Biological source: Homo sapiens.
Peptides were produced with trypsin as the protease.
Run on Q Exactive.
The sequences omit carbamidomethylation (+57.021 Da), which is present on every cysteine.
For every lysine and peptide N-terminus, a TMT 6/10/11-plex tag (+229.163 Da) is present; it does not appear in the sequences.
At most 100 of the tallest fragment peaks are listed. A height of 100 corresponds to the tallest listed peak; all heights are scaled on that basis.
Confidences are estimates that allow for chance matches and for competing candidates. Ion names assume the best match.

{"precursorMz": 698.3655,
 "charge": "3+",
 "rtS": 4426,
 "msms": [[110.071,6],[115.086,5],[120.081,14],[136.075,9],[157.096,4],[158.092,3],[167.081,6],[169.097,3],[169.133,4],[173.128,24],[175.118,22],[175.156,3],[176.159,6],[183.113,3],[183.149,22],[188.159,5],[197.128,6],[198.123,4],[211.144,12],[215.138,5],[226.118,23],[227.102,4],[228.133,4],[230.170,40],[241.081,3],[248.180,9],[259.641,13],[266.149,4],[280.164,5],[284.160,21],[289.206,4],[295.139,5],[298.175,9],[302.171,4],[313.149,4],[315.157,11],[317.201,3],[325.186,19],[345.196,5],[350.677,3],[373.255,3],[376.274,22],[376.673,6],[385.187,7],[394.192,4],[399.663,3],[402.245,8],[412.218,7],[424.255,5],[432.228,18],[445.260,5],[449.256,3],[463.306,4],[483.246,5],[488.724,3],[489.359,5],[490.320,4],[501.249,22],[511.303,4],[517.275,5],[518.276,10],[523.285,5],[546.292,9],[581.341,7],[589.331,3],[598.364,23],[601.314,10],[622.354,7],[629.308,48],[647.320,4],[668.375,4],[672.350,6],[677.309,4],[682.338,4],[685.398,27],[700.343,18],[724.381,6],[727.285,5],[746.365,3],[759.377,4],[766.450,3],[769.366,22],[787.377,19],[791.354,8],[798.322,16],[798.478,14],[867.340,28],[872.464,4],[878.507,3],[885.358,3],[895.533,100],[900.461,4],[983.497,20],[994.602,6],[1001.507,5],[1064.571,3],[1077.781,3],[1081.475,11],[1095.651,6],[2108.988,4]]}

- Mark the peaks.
  175.118 (y1 +R), 373.255 (y3 +VV), 598.364 (y5 +PQ), 685.398 (y6 +S), 798.478 (y7 +L), 895.533 (y8 +P), 994.602 (y9 +V), 1095.651 (y10 +T), 317.201 (b1 +S), 432.228 (b2 +D), 727.285 (b4 +S[Phospho]Q), 798.322 (b5 +A), 885.358 (b6 +S), 158.092 (y1-NH3), 581.341 (y5-NH3), 668.375 (y6-NH3), 878.507 (y8-NH3), 501.249 (b3-H3PO4), 629.308 (b4-H3PO4), 700.343 (b5-H3PO4), 787.377 (b6-H3PO4), 867.340 (b6-H2O), 900.461 (b7-H3PO4), 1001.507 (b8-H3PO4), 1081.475 (b8-H2O), 289.206 (a1), 169.133 (int(VP-CO)), 183.149 (int(PL-CO)), 197.128 (int(VP)), 198.123 (int(PQ-CO)), 211.144 (int(PL)), 215.138 (int(LT)), 226.118 (int(PQ)), 228.133 (int(QV)), 280.164 (int(TVP-H2O)), 284.160 (int(SLT-H2O)), 295.139 (int(SPQ-H2O)), 298.175 (int(TVP)), 302.171 (int(SLT)), 313.149 (int(SPQ)), 325.186 (int(PQV)), 412.218 (int(SPQV)), 424.255 (int(PQVV)), 523.285 (int(PLSPQ)), 622.354 (int(PLSPQV)), 230.170 (intact tag)

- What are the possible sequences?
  {"SDS[Phospho]QASLTVPLSPQVVR": "almost certain"}

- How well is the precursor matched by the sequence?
  Taking 698.3662 as the calculated m/z, the error equals -1.0 ppm.

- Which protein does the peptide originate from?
  Guanine nucleotide exchange protein SMCR8 (SMCR8, Q8TEV9), residues 487 to 503.

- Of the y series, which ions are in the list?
  y1, y3, y5, y6, y7, y8, y9 and y10.